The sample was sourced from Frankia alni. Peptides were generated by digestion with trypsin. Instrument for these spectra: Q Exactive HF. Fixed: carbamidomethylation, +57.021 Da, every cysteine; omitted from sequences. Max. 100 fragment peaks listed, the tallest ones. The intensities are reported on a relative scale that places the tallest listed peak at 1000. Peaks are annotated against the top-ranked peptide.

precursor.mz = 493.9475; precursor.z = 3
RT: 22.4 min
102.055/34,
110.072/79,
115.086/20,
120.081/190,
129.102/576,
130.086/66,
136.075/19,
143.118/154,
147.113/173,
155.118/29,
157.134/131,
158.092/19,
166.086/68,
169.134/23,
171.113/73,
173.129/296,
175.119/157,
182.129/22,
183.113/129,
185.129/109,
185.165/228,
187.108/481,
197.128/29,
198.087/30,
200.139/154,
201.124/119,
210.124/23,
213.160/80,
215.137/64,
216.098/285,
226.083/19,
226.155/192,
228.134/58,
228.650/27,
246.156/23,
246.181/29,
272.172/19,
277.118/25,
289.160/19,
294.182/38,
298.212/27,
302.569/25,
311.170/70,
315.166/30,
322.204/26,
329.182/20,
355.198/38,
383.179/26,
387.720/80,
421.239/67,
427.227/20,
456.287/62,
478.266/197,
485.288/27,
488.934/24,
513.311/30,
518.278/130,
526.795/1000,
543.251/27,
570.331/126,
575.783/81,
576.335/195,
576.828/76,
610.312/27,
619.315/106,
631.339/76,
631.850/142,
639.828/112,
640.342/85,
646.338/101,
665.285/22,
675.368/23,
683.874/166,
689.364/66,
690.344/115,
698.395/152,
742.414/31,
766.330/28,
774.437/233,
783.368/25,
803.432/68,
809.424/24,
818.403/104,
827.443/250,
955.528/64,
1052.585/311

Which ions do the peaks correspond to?
y1 175.119; y2 246.156; y4 456.287; y4^2 228.650; y5 513.311; y6 570.331; y7 698.395; y8 827.443; y9 955.528; y9^2 478.266; y10 1052.585; y10^2 526.795; y11^2 576.335; y13^2 683.874; b2 201.124; b3 329.182; y1-NH3 158.092; y8-H2O 809.424; y10-NH3^2 518.278; y12-NH3^2 631.850; y13-NH3^2 675.368; b2-H2O 183.113; b3-H2O 311.170; a2 173.129; internal LA-CO 157.134; internal VP-CO 169.134; internal LA 185.129; internal VP 197.128; internal SQ-H2O 198.087; internal QV-CO 200.139; internal SQ 216.098; internal PK 226.155; internal QV 228.134; internal SQV 315.166; internal PKE 355.198; immonium E 102.055

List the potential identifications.
- LSQVPKEQGGPLAR: high

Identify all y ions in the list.
y1, y2, y4, y5, y6, y7, y8, y9, y10, y11 and y13.

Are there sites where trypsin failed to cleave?
The count is 1, after K6.